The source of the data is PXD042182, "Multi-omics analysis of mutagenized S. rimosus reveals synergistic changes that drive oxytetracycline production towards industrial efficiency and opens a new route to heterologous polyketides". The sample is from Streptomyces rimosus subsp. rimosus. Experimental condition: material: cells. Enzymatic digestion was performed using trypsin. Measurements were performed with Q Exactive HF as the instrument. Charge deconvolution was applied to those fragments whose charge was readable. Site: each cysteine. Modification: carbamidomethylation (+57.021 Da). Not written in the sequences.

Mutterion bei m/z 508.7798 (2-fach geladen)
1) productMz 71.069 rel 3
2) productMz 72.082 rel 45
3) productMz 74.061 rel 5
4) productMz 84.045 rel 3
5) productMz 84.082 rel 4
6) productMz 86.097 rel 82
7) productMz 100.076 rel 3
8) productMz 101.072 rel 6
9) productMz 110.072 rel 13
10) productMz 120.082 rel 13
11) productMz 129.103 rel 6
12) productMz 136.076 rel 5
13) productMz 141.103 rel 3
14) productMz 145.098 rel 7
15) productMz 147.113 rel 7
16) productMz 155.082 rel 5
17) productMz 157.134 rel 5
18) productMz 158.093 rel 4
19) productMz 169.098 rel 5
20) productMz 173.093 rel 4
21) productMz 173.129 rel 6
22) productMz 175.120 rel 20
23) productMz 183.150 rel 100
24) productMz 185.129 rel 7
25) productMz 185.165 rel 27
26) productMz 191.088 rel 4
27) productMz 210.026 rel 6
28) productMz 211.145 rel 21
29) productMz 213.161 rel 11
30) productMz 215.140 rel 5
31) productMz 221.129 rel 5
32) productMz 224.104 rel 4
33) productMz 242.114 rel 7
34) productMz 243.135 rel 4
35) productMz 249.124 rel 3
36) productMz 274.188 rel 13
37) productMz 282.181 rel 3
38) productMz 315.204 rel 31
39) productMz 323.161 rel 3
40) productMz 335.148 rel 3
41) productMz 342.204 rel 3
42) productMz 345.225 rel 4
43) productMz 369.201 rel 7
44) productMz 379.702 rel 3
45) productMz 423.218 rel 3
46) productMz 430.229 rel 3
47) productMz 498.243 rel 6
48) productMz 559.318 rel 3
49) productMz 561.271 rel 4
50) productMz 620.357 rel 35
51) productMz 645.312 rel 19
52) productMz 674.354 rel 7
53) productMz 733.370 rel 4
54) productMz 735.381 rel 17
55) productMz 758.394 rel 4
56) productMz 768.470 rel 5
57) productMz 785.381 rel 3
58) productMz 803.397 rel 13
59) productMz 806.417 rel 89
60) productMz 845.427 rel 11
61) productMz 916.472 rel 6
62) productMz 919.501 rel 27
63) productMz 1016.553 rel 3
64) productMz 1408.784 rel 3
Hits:
- PIADFQGLR (prob. 85%)
- IAVIGLDCR (prob. 10%)
The fragments do not clearly separate these candidates.
Modifications: none
Neutral mass: 1015.545 Da
Marked peaks under the best match: [(175.120, "y1"), (345.225, "y3"), (620.357, "y5"), (735.381, "y6"), (806.417, "y7"), (919.501, "y8"), (211.145, "b2"), (282.181, "b3"), (158.093, "y1-NH3"), (183.150, "a2"), (1016.553, "precursor"), (157.134, "int. IA-CO"), (185.129, "int. IA"), (84.045, "immonium Q-NH3"), (86.097, "immonium L/I"), (101.072, "immonium Q"), (120.082, "immonium F")]